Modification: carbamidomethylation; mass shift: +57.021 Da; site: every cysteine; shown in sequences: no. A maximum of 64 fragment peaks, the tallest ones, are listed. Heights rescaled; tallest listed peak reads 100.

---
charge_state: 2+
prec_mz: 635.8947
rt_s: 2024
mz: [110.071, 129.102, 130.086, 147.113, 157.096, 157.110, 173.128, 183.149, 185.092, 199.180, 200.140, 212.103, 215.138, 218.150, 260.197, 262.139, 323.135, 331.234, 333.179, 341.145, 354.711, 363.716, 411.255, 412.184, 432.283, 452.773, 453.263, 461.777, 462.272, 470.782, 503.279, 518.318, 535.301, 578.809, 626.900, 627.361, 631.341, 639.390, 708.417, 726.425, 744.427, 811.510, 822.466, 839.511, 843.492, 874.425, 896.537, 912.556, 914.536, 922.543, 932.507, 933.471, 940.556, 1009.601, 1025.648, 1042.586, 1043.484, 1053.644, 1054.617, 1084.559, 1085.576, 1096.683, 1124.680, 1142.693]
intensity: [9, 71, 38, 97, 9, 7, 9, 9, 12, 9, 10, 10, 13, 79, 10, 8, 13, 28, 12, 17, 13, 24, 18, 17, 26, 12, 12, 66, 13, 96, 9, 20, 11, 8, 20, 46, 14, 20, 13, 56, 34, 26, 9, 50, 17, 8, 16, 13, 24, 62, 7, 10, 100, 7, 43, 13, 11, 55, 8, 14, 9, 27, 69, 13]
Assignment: RIIAANSITLAK, 99%
PTMs: none; Formula: C56H103N17O16; Theoretical neutral mass: 1269.7769 Da; Intensity explained: 70%; Backbone bonds with an ion: 6 of 11; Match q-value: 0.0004; From protein: Inositol monophosphatase 1 (Impa1, O55023); Position in protein: 249-260; Measured neutral mass: 1269.775 Da
Peak assignments:
y1-H2O: 129.102
y1-NH3: 130.086
y1: 147.113
y2-H2O: 200.140
internal IT: 215.138
y2: 218.150
y3: 331.234
b7-H2O^2: 354.711
b7^2: 363.716
b8-H2O^2: 411.255
y4: 432.283
b9-H2O^2: 461.777
b9-NH3^2: 462.272
b9^2: 470.782
b10-H2O^2: 518.318
b6: 639.390
b7-H2O: 708.417
b7: 726.425
a8: 811.510
b8: 839.511
a9: 912.556
b9-H2O: 922.543
b9: 940.556
a10: 1025.648
b10: 1053.644
a11: 1096.683
b11: 1124.680

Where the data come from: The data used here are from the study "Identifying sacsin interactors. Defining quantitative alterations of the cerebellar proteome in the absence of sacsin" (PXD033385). Species listed for the study: Homo sapiens and Mus musculus. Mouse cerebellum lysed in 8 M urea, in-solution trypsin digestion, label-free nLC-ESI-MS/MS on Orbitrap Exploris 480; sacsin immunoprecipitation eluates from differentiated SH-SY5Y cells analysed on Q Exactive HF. The sample: strain: C57BL/6; material: cerebellum; genotype: Sacs knockout; extract: whole tissue lysate (8 M urea); method: Orbitrap Exploris 480. The digesting enzyme was trypsin. These are HCD spectra.